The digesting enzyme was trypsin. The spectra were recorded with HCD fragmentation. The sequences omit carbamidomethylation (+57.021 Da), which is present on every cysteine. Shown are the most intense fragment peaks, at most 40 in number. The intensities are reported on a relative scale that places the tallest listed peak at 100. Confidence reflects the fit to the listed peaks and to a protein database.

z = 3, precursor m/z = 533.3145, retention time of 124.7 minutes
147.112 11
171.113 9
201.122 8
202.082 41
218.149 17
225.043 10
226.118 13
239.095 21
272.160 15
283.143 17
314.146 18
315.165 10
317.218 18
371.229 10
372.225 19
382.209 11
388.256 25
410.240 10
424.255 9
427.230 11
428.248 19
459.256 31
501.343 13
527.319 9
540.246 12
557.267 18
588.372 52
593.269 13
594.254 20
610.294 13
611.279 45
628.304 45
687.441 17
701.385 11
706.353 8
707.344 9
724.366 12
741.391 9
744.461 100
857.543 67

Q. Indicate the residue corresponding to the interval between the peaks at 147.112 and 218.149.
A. The gap amounts to 71.037; the matching residue is alanine (A) at residue mass 71.037.

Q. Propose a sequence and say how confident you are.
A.
1. SNLGANAILGVSLAVAK (99%)

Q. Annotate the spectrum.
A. 147.11 (y(1)); 171.11 (internal-LG); 201.12 (y(2)-NH3); 202.08 (b(2)); 218.15 (y(2)); 272.16 (internal-SLA); 314.15 (internal-GANA); 315.17 (b(3)); 317.22 (y(3)); 371.23 (y(4)-NH3); 388.26 (y(4)); 501.34 (y(5)); 540.25 (b(6)-NH3); 557.27 (b(6)); 588.37 (y(6)); 610.29 (b(7)-H2O); 611.28 (b(7)-NH3); 628.30 (b(7)); 687.44 (y(7)); 724.37 (b(8)-NH3); 741.39 (b(8)); 744.46 (y(8)); 857.54 (y(9))

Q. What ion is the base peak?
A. Peak at m/z 744.461, assigned y(8): the last 8 residues (GVSLAVAK), charge 1+.

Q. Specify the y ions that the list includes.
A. y1, y2, y3, y4, y5, y6, y7, y8 and y9.

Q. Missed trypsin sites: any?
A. It has none.

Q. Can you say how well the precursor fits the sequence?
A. Taking 533.3139 as the calculated m/z, the error equals +1.1 ppm.